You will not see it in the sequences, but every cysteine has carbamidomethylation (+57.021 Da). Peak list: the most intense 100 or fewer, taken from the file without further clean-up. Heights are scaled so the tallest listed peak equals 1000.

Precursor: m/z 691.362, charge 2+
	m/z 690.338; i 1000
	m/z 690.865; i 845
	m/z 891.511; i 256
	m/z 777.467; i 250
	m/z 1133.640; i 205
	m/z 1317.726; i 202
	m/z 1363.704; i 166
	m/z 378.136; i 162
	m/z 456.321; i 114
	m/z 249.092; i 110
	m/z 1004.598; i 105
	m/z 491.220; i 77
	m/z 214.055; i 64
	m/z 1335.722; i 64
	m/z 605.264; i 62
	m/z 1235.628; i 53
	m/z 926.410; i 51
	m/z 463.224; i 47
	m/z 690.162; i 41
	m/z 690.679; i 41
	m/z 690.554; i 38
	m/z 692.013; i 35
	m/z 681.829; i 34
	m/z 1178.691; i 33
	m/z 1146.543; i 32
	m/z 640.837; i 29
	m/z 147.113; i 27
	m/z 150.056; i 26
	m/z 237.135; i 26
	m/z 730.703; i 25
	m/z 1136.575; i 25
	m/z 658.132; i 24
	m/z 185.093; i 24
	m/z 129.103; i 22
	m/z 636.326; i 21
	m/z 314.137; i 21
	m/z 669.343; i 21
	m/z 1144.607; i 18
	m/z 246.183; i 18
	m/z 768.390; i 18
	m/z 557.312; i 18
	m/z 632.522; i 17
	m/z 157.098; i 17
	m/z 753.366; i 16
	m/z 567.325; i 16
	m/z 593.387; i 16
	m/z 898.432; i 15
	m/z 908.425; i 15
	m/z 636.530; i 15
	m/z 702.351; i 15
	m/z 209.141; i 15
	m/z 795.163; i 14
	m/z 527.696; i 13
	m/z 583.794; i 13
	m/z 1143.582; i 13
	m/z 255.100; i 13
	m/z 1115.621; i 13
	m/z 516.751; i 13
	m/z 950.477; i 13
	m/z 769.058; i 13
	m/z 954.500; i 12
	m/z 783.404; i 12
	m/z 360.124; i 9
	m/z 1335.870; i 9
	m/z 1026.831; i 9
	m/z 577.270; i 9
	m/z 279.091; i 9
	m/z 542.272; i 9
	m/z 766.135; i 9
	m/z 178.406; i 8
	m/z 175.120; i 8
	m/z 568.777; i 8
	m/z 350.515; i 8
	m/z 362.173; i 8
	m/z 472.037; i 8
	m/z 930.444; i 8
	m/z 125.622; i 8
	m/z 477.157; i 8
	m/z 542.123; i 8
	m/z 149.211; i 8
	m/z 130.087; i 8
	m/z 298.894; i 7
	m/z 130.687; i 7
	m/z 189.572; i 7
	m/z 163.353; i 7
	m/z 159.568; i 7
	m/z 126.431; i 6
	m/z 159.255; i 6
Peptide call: TM(ox)EINPSHPIVK (high, 99%)
PTMs: oxidation on M2
Matched intensity: 35%
Bond coverage: 9 of 11
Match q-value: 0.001
Protein match: Heat shock protein 90 (HSP-90, Q8I8Z4)
Protein positions: 592-603
Neutral mass: 1380.709 Da
Order not fixed by the main ion series: P6-S7, P9-I10
Peak annotations:
129.103  y1-H2O
130.087  y1-NH3
147.113  y1
185.093  b2-CH4SO
246.183  y2
249.092  b2
314.137  b3-CH4SO
360.124  b3-H2O
378.136  b3
456.321  y4
463.224  a4
491.220  b4
567.325  y10 2+
568.777  b10 2+
577.270  a5
593.387  y5
605.264  b5
640.837  y11 2+
777.467  y7
891.511  y8
926.410  b8
1004.598  y9
1115.621  y10-H2O
1133.640  y10
1235.628  b11

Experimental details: The biological material was derived from Diplonema papillatum. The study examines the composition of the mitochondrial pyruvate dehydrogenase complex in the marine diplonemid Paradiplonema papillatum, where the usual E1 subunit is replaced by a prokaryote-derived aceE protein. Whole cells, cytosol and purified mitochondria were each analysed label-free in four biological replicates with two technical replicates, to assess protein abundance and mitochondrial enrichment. Sample conditions: strain: ATCC 50162; material: cells; medium: ocean salt medium with 1% horse serum and 0.04% yeast extract; time: late exponential phase. For digestion, trypsin was used. Acquisition instrument: LTQ Orbitrap Elite. Where isotope peaks gave a fragment's charge, it was converted to its singly charged m/z.